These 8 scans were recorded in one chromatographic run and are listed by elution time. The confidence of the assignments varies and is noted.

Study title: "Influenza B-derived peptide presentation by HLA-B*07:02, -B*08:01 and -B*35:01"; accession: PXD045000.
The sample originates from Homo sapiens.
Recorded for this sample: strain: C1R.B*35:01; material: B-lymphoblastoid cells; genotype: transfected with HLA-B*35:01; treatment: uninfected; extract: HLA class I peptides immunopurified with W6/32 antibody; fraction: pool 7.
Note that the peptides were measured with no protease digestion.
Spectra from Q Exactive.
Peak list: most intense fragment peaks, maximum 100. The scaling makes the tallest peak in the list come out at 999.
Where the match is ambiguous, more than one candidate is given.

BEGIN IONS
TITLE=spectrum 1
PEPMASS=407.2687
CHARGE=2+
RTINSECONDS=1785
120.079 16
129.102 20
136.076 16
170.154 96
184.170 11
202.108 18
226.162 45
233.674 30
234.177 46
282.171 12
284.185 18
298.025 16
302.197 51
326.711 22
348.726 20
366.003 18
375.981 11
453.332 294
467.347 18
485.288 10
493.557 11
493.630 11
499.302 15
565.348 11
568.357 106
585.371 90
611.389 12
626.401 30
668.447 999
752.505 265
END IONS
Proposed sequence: unidentified

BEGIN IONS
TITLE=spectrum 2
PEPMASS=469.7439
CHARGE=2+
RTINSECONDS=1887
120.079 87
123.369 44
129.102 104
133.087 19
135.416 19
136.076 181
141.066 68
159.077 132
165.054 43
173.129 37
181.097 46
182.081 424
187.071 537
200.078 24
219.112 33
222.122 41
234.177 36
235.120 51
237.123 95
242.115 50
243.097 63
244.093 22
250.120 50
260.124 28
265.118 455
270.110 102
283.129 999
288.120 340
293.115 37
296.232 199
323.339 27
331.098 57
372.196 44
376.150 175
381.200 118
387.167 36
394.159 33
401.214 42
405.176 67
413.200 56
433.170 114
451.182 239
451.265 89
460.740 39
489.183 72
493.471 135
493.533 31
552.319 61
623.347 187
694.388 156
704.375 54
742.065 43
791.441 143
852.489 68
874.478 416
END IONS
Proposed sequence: M(ox)PAATYRL (confidence 90%)
Modified residues: oxidation on M1
Chemical formula: C41H67N11O12S
Monoisotopic mass: 937.4691 Da
Fragment matches: 136.076 = imm. Y; 181.097 = b2-CH4SO; 387.167 = b4; 451.265 = y3; 460.740 = prec-H2O^2+; 552.319 = y4; 623.347 = y5; 694.388 = y6; 791.441 = y7

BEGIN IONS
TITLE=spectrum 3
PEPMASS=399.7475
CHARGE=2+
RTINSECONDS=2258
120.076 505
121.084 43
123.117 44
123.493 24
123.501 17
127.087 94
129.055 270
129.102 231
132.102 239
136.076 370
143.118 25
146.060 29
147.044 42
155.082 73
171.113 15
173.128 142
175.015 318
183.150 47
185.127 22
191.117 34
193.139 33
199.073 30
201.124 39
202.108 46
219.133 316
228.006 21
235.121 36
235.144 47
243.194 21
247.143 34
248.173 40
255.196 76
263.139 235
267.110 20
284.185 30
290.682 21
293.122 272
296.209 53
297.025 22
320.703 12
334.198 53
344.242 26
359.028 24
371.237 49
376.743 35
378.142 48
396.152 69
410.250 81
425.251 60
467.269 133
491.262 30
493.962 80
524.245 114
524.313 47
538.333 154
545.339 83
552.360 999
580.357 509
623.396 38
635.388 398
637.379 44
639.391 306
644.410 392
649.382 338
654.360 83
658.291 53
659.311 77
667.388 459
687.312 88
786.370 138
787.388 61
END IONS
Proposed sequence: GPVRGISI (confidence 98%)
Modified residues: none
Chemical formula: C35H63N11O10
Monoisotopic mass: 797.4759 Da
Fragment matches: 127.087 = a2; 132.102 = y1; 155.082 = b2; 201.124 = y2-H2O; 219.133 = y2; 290.682 = b6^2+; 334.198 = b7^2+; 371.237 = y7^2+; 410.250 = b4; 467.269 = b5; 545.339 = y5; 552.360 = a6; 580.357 = b6; 639.391 = a7; 644.410 = y6; 649.382 = b7-H2O; 667.388 = b7

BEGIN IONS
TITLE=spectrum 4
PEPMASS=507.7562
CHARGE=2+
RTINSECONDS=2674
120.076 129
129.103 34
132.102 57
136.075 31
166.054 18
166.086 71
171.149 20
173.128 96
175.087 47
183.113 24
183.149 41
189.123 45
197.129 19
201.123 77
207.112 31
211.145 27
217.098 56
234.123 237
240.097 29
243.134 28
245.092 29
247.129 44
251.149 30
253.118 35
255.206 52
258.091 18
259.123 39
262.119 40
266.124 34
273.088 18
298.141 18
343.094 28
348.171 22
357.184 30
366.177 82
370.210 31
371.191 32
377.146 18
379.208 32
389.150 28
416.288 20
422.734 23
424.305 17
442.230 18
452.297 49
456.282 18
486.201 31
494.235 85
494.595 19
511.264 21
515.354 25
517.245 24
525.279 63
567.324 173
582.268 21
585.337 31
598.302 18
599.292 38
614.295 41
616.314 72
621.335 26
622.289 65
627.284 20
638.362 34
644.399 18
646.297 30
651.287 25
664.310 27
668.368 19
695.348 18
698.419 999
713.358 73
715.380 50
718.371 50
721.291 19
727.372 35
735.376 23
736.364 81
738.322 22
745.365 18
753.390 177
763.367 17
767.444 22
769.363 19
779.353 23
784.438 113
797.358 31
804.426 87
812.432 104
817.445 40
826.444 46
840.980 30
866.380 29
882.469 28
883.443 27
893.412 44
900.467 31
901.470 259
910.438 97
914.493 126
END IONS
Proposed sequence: NFDLHQQL (confidence 98%)
Modified residues: none
Chemical formula: C45H67N13O14
Monoisotopic mass: 1013.4930 Da
Fragment matches: 132.102 = y1; 234.123 = a2; 243.134 = y2-NH3; 245.092 = b2-NH3; 262.119 = b2; 370.210 = y3-H2O; 371.191 = y3-NH3; 377.146 = b3; 525.279 = y4; 599.292 = a5; 621.335 = y5-NH3; 627.284 = b5; 638.362 = y5; 735.376 = y6-H2O; 736.364 = y6-NH3; 738.322 = b6-NH3; 753.390 = y6; 866.380 = b7-NH3; 900.467 = y7

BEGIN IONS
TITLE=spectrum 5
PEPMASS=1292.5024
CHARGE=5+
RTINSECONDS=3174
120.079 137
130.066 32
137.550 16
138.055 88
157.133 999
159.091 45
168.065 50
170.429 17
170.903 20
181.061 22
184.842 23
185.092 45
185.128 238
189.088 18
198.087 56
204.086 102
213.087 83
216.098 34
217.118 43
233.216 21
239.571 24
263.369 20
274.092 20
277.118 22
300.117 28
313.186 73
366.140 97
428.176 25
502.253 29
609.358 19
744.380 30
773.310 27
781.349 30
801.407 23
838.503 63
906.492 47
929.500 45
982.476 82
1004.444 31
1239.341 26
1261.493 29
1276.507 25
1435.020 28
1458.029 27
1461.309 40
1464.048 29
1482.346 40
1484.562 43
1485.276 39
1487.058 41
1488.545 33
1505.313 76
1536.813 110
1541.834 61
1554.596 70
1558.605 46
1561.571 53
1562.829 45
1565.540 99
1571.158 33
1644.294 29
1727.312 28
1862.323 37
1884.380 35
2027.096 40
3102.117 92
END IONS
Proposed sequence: unidentified

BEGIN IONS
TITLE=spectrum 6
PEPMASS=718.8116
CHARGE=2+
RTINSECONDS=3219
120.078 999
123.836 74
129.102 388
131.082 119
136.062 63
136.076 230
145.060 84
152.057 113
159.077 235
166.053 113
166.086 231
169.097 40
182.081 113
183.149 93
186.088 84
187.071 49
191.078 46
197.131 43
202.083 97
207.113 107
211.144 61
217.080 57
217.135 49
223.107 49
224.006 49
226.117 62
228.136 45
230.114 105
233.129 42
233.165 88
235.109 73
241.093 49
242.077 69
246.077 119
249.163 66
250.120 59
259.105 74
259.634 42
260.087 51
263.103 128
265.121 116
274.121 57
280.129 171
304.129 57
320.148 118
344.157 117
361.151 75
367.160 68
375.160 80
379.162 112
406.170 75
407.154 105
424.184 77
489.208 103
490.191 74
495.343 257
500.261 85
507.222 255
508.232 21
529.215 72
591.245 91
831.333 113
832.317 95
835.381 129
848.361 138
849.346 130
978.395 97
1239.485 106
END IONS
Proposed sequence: SAANYTNGSFGSNF (confidence 99%)
Modified residues: none
Chemical formula: C62H85N17O23
Monoisotopic mass: 1435.6004 Da
Fragment matches: 131.082 = a2; 136.076 = imm. Y; 145.060 = GS internal; 159.077 = b2; 166.086 = y1; 186.088 = AN internal; 202.083 = SN internal; 207.113 = SF-CO internal; 230.114 = b3; 235.109 = SF internal; 241.093 = NGS-H2O internal; 259.105 = NGS internal; 263.103 = y2-NH3; 265.121 = YT internal; 280.129 = y2; 344.157 = b4; 361.151 = NYT-H2O internal; 367.160 = y3; 379.162 = NYT internal; 406.170 = y4-H2O; 407.154 = y4-NH3; 424.184 = y4; 489.208 = b5-H2O; 490.191 = b5-NH3; 507.222 = b5; 591.245 = b6-NH3; 848.361 = b9-H2O

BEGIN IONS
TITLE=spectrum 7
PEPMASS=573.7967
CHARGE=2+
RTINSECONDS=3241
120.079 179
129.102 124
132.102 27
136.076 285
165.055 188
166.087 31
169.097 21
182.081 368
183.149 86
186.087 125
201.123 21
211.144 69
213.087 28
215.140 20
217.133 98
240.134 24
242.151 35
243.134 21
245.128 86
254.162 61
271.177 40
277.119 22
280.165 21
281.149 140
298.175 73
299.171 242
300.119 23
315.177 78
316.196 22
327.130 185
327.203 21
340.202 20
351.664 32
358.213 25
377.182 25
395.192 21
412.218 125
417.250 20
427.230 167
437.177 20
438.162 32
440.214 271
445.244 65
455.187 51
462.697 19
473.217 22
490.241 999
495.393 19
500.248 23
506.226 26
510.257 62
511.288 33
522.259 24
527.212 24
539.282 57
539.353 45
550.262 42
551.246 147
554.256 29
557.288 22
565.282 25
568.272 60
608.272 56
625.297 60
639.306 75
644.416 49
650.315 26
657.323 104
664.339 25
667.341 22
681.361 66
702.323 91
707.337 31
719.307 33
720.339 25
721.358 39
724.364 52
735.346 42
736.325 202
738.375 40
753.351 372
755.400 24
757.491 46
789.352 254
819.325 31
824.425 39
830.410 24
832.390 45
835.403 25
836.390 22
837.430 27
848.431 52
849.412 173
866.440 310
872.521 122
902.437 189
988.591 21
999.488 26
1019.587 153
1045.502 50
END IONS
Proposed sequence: NAIQPDNIVY (confidence 98%)
Modified residues: none
Chemical formula: C51H79N13O17
Monoisotopic mass: 1145.5717 Da
Fragment matches: 136.076 = imm. Y; 182.081 = y1; 186.087 = b2; 271.177 = a3; 281.149 = y2; 299.171 = b3; 327.130 = PDN internal; 327.203 = NIV internal; 427.230 = b4; 440.214 = PDNI internal; 455.187 = QPDN internal; 539.282 = PDNIV internal; 565.282 = prec-NH3^2+; 639.306 = b6; 735.346 = b7-H2O; 736.325 = b7-NH3; 753.351 = b7; 830.410 = y7-H2O; 849.412 = b8-NH3; 866.440 = b8

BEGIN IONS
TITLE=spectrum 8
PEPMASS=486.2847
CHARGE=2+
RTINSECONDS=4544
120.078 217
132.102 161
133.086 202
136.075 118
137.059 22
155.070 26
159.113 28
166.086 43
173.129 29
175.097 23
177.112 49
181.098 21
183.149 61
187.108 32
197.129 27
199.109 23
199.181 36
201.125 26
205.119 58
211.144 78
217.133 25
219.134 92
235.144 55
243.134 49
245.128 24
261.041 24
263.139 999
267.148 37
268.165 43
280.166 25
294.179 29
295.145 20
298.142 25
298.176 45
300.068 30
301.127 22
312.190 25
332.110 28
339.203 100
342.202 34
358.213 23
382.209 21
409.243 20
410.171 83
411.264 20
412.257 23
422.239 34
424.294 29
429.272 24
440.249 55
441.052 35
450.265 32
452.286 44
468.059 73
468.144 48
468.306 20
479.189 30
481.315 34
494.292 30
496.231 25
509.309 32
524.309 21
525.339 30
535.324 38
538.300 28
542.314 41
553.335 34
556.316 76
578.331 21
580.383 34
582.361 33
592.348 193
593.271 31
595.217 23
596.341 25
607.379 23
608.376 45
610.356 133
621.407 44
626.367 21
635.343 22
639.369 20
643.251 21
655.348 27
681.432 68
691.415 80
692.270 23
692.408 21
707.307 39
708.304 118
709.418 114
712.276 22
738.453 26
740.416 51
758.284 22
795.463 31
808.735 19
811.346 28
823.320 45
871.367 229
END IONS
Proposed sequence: TPLGALGVPF (confidence 98%)
Modified residues: none
Chemical formula: C47H74N10O12
Monoisotopic mass: 970.5488 Da
Fragment matches: 166.086 = y1; 181.098 = b2-H2O; 199.109 = b2; 245.128 = y2-H2O; 263.139 = y2; 268.165 = PLG internal; 294.179 = b3-H2O; 312.190 = b3; 339.203 = PLGA internal; 412.257 = a5; 422.239 = b5-H2O; 440.249 = b5; 452.286 = PLGAL internal; 509.309 = PLGALG internal; 525.339 = a6; 535.324 = b6-H2O; 553.335 = b6; 582.361 = a7; 592.348 = b7-H2O; 610.356 = b7; 681.432 = a8; 691.415 = b8-H2O; 709.418 = b8